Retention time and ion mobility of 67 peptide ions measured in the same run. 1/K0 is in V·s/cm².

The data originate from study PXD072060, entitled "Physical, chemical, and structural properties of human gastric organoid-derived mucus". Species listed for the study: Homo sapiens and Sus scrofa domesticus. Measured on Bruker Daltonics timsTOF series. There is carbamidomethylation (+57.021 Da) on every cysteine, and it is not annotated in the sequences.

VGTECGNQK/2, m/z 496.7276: 1.9 min, 1/K0 0.794
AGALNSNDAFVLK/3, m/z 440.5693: 33.5 min, 1/K0 0.710
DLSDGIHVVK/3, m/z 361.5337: 24.1 min, 1/K0 0.712
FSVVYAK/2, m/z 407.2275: 21.6 min, 1/K0 0.731
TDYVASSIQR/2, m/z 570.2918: 18.4 min, 1/K0 0.851
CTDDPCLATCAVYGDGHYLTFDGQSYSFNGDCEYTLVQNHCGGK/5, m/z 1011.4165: 55.9 min, 1/K0 1.110
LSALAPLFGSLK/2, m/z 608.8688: 54.8 min, 1/K0 0.883
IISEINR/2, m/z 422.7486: 14.5 min, 1/K0 0.741
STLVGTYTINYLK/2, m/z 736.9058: 43.7 min, 1/K0 0.983
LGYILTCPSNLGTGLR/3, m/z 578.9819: 46.6 min, 1/K0 0.818
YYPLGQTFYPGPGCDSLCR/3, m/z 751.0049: 46.2 min, 1/K0 0.876
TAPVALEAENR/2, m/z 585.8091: 18.3 min, 1/K0 0.852
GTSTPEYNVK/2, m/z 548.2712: 12.3 min, 1/K0 0.828
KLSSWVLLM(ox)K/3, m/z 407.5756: 37.1 min, 1/K0 0.694
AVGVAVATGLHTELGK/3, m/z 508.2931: 33.8 min, 1/K0 0.814
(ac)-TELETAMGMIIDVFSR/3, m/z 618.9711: 93.2 min, 1/K0 0.854
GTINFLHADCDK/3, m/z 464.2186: 27.3 min, 1/K0 0.763
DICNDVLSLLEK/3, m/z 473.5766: 61.8 min, 1/K0 0.744
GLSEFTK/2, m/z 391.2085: 16.2 min, 1/K0 0.710
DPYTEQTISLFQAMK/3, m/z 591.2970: 53.3 min, 1/K0 0.845
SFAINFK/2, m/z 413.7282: 32.7 min, 1/K0 0.731
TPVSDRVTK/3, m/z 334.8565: 7.5 min, 1/K0 0.678
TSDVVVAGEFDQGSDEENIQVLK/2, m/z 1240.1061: 44.0 min, 1/K0 1.280
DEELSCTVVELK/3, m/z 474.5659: 33.6 min, 1/K0 0.757
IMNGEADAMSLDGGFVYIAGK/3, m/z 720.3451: 52.8 min, 1/K0 0.953
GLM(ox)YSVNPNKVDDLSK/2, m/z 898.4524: 34.8 min, 1/K0 1.103
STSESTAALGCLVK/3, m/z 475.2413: 31.0 min, 1/K0 0.753
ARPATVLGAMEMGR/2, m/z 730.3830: 33.3 min, 1/K0 0.966
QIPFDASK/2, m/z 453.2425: 19.0 min, 1/K0 0.781
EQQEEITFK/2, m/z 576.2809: 19.4 min, 1/K0 0.845
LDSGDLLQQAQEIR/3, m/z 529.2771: 41.3 min, 1/K0 0.791
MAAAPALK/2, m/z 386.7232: 15.8 min, 1/K0 0.795
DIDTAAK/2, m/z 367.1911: 3.3 min, 1/K0 0.706
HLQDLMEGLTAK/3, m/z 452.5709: 37.5 min, 1/K0 0.724
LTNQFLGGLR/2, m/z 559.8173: 35.6 min, 1/K0 0.837
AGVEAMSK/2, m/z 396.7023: 6.5 min, 1/K0 0.711
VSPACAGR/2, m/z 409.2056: 3.6 min, 1/K0 0.732
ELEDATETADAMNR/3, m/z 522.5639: 22.3 min, 1/K0 0.803
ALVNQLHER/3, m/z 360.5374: 15.7 min, 1/K0 0.674
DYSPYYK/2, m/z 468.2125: 15.9 min, 1/K0 0.778
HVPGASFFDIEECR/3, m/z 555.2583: 40.6 min, 1/K0 0.834
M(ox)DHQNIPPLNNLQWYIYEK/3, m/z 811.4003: 55.1 min, 1/K0 0.914
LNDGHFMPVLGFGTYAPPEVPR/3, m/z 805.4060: 58.8 min, 1/K0 0.903
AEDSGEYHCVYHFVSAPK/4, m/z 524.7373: 31.1 min, 1/K0 0.802
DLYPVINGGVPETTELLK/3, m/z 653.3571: 53.1 min, 1/K0 0.819
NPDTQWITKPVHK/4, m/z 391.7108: 23.8 min, 1/K0 0.656
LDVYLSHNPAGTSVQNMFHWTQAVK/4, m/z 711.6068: 59.7 min, 1/K0 0.887
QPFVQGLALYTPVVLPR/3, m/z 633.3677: 61.9 min, 1/K0 0.907
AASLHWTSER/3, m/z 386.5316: 18.1 min, 1/K0 0.689
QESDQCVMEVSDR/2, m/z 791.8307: 19.2 min, 1/K0 0.972
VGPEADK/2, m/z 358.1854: 2.7 min, 1/K0 0.675
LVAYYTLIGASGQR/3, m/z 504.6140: 41.6 min, 1/K0 0.792
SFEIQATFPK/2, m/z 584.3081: 38.4 min, 1/K0 0.857
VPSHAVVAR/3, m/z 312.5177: 8.3 min, 1/K0 0.682
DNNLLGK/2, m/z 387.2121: 10.7 min, 1/K0 0.732
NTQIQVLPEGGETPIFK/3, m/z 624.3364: 45.9 min, 1/K0 0.859
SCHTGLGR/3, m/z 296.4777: 2.7 min, 1/K0 0.675
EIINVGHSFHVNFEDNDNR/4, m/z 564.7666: 41.7 min, 1/K0 0.839
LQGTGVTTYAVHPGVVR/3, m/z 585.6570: 30.0 min, 1/K0 0.815
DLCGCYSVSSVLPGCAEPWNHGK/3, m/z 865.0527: 47.1 min, 1/K0 0.924
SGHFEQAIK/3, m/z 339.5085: 10.8 min, 1/K0 0.686
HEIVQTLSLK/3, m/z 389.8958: 27.3 min, 1/K0 0.685
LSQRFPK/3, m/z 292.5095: 11.1 min, 1/K0 0.634
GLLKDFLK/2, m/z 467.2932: 37.8 min, 1/K0 0.806
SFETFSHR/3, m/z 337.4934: 15.3 min, 1/K0 0.668
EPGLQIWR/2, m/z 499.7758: 34.1 min, 1/K0 0.800
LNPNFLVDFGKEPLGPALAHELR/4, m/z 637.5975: 68.4 min, 1/K0 0.898